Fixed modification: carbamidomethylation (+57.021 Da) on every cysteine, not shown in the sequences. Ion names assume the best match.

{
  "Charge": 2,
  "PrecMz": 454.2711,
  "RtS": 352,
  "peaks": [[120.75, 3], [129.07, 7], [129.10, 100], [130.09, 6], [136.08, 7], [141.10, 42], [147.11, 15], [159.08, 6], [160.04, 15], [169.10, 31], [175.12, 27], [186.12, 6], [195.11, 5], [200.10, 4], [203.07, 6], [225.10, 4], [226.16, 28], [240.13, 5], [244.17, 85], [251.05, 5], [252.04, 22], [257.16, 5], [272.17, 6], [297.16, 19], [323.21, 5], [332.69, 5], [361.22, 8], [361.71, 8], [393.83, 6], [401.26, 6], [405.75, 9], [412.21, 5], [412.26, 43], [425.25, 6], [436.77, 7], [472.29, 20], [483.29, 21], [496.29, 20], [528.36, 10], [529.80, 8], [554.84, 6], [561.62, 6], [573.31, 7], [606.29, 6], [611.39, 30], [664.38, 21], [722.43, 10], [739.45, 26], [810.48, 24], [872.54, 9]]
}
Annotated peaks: 147.11 -> y1 | 244.17 -> y2 | 412.26 -> y4 | 483.29 -> y5 | 611.39 -> y6 | 739.45 -> y7 | 810.48 -> y8 | 405.75 -> y8^2+ | 169.10 -> b2 | 297.16 -> b3 | 425.25 -> b4 | 496.29 -> b5 | 664.38 -> b7 | 332.69 -> b7^2+ | 129.10 -> y1-18 | 130.09 -> y1-17 | 226.16 -> y2-18 | 722.43 -> y7-17 | 361.71 -> y7-17^2+ | 240.13 -> b5-17^2+ | 141.10 -> a2 | 200.10 -> internal AQ | 257.16 -> internal QK
Putative peptide: PAQKAPAPK, 99%
Modified residues: none
Precursor mass error: -1.2 ppm
Matched intensity: 71%
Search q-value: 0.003
Termini: one end was not made by the enzyme
Order not shown by the fragments: P6-A7

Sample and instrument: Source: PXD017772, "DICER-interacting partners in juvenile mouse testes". Organism: Mus musculus. Experimental condition: material: testis lysate; time: 17-18 days postpartum; treatment: anti-DICER immunoprecipitation; extract: immunoprecipitate, on-bead trypsin digest. Proteins were subjected to digestion with trypsin. The mass spectrometer used was Q Exactive HF-X, with HCD as the fragmentation method.